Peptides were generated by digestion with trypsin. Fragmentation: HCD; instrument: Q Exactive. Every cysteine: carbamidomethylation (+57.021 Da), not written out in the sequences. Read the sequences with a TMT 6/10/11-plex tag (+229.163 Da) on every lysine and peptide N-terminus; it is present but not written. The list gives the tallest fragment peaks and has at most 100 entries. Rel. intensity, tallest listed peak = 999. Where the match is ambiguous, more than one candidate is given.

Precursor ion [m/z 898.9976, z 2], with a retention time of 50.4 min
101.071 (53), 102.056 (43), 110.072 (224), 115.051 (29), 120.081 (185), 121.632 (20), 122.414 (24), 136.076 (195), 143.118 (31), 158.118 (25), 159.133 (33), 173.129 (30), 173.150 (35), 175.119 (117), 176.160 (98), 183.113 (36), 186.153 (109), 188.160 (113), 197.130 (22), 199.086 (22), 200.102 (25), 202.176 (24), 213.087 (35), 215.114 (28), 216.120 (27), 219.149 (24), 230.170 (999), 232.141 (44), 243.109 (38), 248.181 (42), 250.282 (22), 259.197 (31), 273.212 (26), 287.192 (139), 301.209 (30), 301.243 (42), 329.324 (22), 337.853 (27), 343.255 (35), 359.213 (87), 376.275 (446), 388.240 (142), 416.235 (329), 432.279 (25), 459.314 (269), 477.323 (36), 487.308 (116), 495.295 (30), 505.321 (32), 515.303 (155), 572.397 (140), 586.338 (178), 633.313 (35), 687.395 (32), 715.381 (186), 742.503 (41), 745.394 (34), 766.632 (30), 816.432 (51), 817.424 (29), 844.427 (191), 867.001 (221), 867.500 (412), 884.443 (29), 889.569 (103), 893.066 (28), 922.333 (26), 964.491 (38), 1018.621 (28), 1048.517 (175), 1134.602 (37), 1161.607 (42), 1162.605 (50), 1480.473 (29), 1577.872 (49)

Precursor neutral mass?
1795.981 Da, where the mass equals 2 times (m/z − 1.00728).

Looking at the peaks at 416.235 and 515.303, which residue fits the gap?
Gap of 99.068 observed, consistent with residue mass 99.068 for valine (V).

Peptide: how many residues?
12 residues in total.

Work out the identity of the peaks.
y1 (376.275), b1 (287.192), b2 (416.235), b3 (515.303), b4 (586.338), b5 (715.381), b6 (844.427), b8 (1048.517), b9 (1161.607), y2-CH4SO (459.314), y3-CH4SO (572.397), y5-CH4SO (742.503), y6-CH4SO (889.569), a1 (259.197), a2 (388.240), a3 (487.308), a6 (816.432), p-CH4SO++ (867.001), immonium E (102.056), immonium F (120.081), cleaved tag (230.170), p-CH4SO++ 13C (867.500), b9 13C (1162.605)

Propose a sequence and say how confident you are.
GEVAEEFGIIM[Oxidation]K (confidence 0.99)

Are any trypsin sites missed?
Zero.